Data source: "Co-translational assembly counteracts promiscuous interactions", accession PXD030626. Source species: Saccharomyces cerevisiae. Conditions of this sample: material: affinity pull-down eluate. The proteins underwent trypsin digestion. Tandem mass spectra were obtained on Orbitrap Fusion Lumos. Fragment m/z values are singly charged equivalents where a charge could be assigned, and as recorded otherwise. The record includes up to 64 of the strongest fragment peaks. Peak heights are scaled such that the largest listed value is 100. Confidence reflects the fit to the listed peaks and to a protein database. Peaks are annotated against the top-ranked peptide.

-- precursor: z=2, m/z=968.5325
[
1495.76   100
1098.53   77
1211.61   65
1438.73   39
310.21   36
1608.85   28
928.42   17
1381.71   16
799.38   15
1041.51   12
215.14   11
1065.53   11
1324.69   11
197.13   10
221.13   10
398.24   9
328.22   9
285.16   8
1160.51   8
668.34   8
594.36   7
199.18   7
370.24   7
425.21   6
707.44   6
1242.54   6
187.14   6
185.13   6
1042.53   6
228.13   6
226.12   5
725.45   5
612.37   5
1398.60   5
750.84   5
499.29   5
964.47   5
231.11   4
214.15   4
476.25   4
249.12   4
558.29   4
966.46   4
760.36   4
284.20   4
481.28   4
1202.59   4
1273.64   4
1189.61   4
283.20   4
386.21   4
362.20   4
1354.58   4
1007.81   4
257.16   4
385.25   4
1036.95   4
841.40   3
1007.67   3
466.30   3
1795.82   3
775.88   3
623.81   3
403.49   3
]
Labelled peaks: 425.21 -> y3, 668.34 -> y6, 799.38 -> y7, 928.42 -> y8, 1041.51 -> y9, 1098.53 -> y10, 1211.61 -> y11, 1324.69 -> y12, 1381.71 -> y13, 1438.73 -> y14, 1495.76 -> y15, 1608.85 -> y16, 215.14 -> b2, 328.22 -> b3, 612.37 -> b7, 725.45 -> b8, 197.13 -> b2-H2O, 310.21 -> b3-H2O, 594.36 -> b7-H2O, 707.44 -> b8-H2O, 187.14 -> a2, 228.13 -> int IGG, 284.20 -> int IIG, 285.16 -> int IGGG, 385.25 -> int TIIG
Candidate: LTIIGGGIIGLEMGSVYSR
ID confidence: secure
Next best: none
Matched intensity: 73%
Bonds covered: 13 of 18
Neutral mass: 1935.050 Da